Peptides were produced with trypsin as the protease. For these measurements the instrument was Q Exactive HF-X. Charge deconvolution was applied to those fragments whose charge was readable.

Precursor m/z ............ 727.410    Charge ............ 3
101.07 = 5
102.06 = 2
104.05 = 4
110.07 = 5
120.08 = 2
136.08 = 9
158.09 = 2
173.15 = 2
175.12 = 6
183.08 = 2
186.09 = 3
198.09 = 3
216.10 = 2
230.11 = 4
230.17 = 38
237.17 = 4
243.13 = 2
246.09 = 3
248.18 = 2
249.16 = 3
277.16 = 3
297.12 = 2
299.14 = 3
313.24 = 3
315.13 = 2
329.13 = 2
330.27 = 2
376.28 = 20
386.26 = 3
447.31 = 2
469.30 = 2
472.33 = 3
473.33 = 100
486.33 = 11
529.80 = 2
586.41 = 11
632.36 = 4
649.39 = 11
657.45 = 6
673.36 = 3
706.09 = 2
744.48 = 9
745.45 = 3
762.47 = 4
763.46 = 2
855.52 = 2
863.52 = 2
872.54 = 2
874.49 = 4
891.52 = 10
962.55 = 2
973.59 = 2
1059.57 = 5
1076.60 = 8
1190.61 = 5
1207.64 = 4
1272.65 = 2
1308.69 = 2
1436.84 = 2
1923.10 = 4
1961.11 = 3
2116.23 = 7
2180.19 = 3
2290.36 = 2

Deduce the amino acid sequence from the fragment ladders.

The precursor, m/z 727.410 with charge state 3+, has neutral mass 2179.208 Da.

y series, read from the C-terminus, starting from water plus a proton (19.018):
y1 376.28: +357.26 = K(+229.16)
y2 473.33: +97.05 = P
y3 586.41: +113.08 = L/I
y4 657.45: +71.04 = A
y5 744.48: +87.03 = S
y6 872.54: +128.06 = Q
y7 973.59: +101.05 = T
Whole peptide (MH+) minus the last y ion: 1206.63 = a gap, not read here

The b-ion series, read from the N-terminus, with a start of 1.007 (one proton):
b2 486.33: +485.32 = possibly K(+229.16) + Q (order not shown)
b3 649.39: +163.06 = Y
b4 762.47: +113.08 = L/I
b5 891.52: +129.05 = E
b6 962.55: +71.03 = A
b7 1076.60: +114.05 = N
b8 1207.64: +131.04 = M
b9 1308.69: +101.05 = T

The steps fix [gap 485.32]YLEANMTQSALPK[+229.1629], where a mass stands for residues that they leave open. Each L may be isoleucine.

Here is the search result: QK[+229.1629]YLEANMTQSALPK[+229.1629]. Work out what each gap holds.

Gap 485.32 -> QK[+229.1629] (485.316)
The whole peptide comes to 2179.208 Da, against 2179.208 measured.

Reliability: very strong
Interpreted peaks:
101.07,a1+
102.06,immonium E
104.05,immonium M
136.08,immonium Y
158.09,internal-AN-CO
186.09,internal-AN
198.09,internal-QS-H2O
216.10,internal-QS
230.11,internal-TQ
230.17,tag ion
237.17,y2++
243.13,internal-LE
246.09,internal-NM
249.16,internal-YL-CO
277.16,internal-YL
297.12,internal-EAN-H2O
315.13,internal-EAN
376.28,y1+
469.30,b2-NH3+
473.33,y2+
486.33,b2+
529.80,b7-H2O++
586.41,y3+
632.36,b3-NH3+
649.39,b3+
657.45,y4+
744.48,y5+
745.45,b4-NH3+
762.47,b4+
855.52,y6-NH3+
863.52,a5+
872.54,y6+
874.49,b5-NH3+
891.52,b5+
962.55,b6+
973.59,y7+
1059.57,b7-NH3+
1076.60,b7+
1190.61,b8-NH3+
1207.64,b8+
1308.69,b9+